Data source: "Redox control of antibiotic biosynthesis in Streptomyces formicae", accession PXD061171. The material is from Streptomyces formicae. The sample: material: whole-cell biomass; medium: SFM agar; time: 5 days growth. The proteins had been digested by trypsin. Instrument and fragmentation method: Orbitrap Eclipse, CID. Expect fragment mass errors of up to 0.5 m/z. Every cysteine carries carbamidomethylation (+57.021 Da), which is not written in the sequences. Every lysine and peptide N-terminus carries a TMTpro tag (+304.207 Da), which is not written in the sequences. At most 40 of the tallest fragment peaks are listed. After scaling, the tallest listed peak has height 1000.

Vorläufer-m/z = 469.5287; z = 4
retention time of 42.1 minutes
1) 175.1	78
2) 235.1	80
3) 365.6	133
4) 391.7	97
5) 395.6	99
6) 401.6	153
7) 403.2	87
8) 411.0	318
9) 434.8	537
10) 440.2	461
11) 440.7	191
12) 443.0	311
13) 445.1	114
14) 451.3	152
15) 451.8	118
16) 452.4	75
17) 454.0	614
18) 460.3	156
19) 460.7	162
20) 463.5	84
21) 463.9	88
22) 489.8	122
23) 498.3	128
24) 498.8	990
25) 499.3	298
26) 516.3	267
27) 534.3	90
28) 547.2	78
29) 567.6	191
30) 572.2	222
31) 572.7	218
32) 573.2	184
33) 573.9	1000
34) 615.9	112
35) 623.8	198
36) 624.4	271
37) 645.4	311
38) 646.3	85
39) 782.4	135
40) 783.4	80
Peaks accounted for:
  175.1 y1
  391.7 y6 2+
  403.2 y3
  411.0 b6 3+
  440.2 y7 2+
  454.0 b7 3+
  498.3 y4-H2O
  498.8 b4 2+
  516.3 y4
  547.2 b5 2+
  615.9 b6 2+
  645.4 y5
  646.3 y5 isotope
  782.4 y6
  783.4 y6 isotope
Proposed sequence: SATKPHEIVER [0.99]
Modifications: only the fixed ones
Precursor mass error: -0.7 ppm
Bonds covered: 6 of 10
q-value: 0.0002
Protein: TldE/PmbA family protein, Actinobacterial subgroup (KY5_1722, A0A291Q4N7)
Location: 4-14
Order not shown by the fragments: S1-K4, V9-E10